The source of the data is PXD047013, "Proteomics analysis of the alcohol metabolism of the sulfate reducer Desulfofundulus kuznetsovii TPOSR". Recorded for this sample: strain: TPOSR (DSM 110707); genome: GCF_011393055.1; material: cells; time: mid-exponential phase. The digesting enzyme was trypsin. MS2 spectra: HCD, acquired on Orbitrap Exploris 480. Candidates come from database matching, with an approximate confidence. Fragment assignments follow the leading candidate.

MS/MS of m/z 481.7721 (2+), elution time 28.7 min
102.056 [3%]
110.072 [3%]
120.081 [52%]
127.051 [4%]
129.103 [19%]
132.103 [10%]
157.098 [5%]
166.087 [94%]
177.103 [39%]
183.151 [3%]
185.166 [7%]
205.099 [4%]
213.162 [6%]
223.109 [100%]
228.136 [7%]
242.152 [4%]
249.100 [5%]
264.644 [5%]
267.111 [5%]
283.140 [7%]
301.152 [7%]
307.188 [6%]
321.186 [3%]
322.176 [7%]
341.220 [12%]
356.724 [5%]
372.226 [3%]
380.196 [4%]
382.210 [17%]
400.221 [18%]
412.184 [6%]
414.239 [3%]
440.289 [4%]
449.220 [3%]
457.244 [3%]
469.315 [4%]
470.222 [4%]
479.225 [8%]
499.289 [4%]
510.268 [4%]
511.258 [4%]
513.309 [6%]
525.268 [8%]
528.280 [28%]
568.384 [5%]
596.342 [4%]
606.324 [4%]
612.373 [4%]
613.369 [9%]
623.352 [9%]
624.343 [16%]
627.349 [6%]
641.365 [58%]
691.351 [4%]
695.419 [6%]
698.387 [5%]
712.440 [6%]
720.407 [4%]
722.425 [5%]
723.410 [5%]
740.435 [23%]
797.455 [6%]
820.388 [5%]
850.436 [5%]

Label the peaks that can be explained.
| m/z | ion |
|---|---|
| 120.081 | Imm-F |
| 129.103 | internal-VG-CO |
| 157.098 | internal-VG |
| 166.087 | y1 |
| 185.166 | internal-LV-CO |
| 205.099 | y2-H2O |
| 213.162 | internal-LV |
| 223.109 | y2 |
| 228.136 | internal-VQ |
| 242.152 | internal-QL |
| 264.644 | b5++ |
| 283.140 | b3-H2O |
| 301.152 | b3 |
| 321.186 | b6++ |
| 322.176 | y3 |
| 341.220 | internal-VQL |
| 372.226 | a4 |
| 382.210 | b4-H2O |
| 400.221 | b4 |
| 440.289 | internal-VQLV |
| 469.315 | internal-KVQL |
| 510.268 | b5-H2O |
| 511.258 | b5-NH3 |
| 528.280 | b5 |
| 613.369 | a6 |
| 623.352 | b6-H2O |
| 624.343 | b6-NH3 |
| 641.365 | b6 |
| 712.440 | a7 |
| 722.425 | b7-H2O |
| 723.410 | b7-NH3 |
| 740.435 | b7 |
| 797.455 | b8 |

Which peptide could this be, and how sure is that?
  GDKVQLVGF, near certain

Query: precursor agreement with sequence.
The mass error is +6.6 ppm, as the calculated m/z is 481.7689.

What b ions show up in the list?
b3, b4, b5, b6, b7 and b8.